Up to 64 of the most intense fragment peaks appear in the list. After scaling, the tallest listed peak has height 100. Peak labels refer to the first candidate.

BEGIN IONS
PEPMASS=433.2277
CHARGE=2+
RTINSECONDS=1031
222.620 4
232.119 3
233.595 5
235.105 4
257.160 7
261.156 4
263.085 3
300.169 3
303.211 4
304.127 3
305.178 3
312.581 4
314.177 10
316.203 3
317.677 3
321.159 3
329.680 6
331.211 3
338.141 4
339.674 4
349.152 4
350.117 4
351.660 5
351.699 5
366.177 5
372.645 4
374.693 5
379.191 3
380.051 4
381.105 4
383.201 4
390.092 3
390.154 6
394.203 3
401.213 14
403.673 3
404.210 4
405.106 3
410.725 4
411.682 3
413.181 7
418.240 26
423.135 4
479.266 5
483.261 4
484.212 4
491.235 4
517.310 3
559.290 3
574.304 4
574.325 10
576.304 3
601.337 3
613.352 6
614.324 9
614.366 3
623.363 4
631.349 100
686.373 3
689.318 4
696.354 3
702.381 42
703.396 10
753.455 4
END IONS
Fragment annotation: 631.349: y7+, 702.381: y8+, 418.240: y4+, 401.213: y4-NH3+, 314.177: y3-NH3+, 574.325: y6+, 614.324: y7-NH3+, 257.160: y2-NH3+, 613.352: y7-H2O+, 351.699: y8++, 349.152: b4+, 235.105: b2+, 517.310: y5+, 331.211: y3+
Proposed peptide: YAGGVSGVR
Estimated confidence: 99%
Calculated mass: 864.4454 Da | Share of listed intensity explained: 55% | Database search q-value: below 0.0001 | Protein: GntR family transcriptional regulator (CCNA_00928, A0A0H3C4Y8) | Residues: 51-59 | Measured neutral mass: 864.441 Da

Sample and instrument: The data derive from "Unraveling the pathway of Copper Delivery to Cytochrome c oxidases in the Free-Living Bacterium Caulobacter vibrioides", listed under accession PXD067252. Biological source: Caulobacter vibrioides NA1000. Sample conditions: strain: NA1000; material: whole cells. The protease here was trypsin. Note that the instrument was timsTOF Pro.